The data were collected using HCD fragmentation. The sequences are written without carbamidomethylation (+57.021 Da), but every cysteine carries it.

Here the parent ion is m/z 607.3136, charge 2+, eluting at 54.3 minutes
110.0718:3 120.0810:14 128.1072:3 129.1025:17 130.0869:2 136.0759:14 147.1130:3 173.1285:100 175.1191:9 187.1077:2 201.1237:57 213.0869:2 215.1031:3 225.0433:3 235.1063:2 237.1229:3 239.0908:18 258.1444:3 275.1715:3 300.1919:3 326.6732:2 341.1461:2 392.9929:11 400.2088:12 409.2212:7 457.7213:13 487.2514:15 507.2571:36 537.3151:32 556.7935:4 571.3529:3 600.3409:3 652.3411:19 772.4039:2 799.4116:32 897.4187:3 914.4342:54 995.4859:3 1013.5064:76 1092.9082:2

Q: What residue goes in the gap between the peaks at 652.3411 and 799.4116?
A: The distance between the peaks is 147.0705, which fits the residue mass of phenylalanine (F), 147.0684.

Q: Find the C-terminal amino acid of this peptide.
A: It is arginine (R).

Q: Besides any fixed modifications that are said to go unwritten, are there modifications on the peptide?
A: No, none.

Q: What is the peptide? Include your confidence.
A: TVVDFDKFSR (almost certain, 99%)

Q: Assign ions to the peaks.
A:
- F immonium, 120.0810
- a2, 173.1285
- y1, 175.1191
- internal VD-CO, 187.1077
- b2, 201.1237
- internal VD, 215.1031
- internal FS, 235.1063
- b3, 300.1919
- y5(2+), 326.6732
- y6(2+), 400.2088
- y3, 409.2212
- y7(2+), 457.7213
- y8(2+), 507.2571
- y4, 537.3151
- y9(2+), 556.7935
- y5, 652.3411
- y6, 799.4116
- y7-NH3, 897.4187
- y7, 914.4342
- y8, 1013.5064